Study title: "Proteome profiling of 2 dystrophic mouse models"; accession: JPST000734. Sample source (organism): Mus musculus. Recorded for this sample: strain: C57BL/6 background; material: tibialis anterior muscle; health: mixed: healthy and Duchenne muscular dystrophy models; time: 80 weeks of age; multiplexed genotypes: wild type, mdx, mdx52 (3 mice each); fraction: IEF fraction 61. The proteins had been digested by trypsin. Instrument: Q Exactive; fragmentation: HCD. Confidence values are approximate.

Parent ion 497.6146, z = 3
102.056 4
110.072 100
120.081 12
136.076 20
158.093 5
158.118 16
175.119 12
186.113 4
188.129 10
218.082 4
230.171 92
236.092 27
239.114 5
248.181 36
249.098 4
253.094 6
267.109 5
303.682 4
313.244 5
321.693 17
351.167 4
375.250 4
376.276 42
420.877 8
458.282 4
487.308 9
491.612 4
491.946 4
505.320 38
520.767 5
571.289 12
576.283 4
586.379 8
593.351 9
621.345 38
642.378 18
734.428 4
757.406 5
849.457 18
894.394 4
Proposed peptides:
  [TMT6plex]-YK[Succinyl]LDHEK[TMT6plex], 90%
Mods: a TMT 6/10/11-plex tag on the N-terminus, succinylation on K2 and a TMT 6/10/11-plex tag on K7
Monoisotopic mass: 1489.8182 Da
Mass error: +2.5 ppm
Species: Mus musculus
Measured neutral mass: 1489.822 Da
Order not fixed by the main ion series: Y1-K2
Explained peaks:
102.056 4 immonium E
110.072 100 immonium H
120.081 12 ?
136.076 20 immonium Y
158.093 5 ?
158.118 16 ?
175.119 12 ?
186.113 4 ?
188.129 10 ?
218.082 4 ?
230.171 92 intact tag
236.092 27 ?
239.114 5 int. HE-CO
248.181 36 ?
249.098 4 int. HE-H2O
253.094 6 int. DH
267.109 5 int. HE
303.682 4 ?
313.244 5 ?
321.693 17 y3²⁺
351.167 4 ?
375.250 4 ?
376.276 42 y1
420.877 8 ?
458.282 4 ?
487.308 9 y2-H2O
491.612 4 prec-H2O³⁺
491.946 4 prec-H2O³⁺+i
505.320 38 y2
520.767 5 ?
571.289 12 ?
576.283 4 ?
586.379 8 ?
593.351 9 a2
621.345 38 b2
642.378 18 y3
734.428 4 b3
757.406 5 y4
849.457 18 b4
894.394 4 ?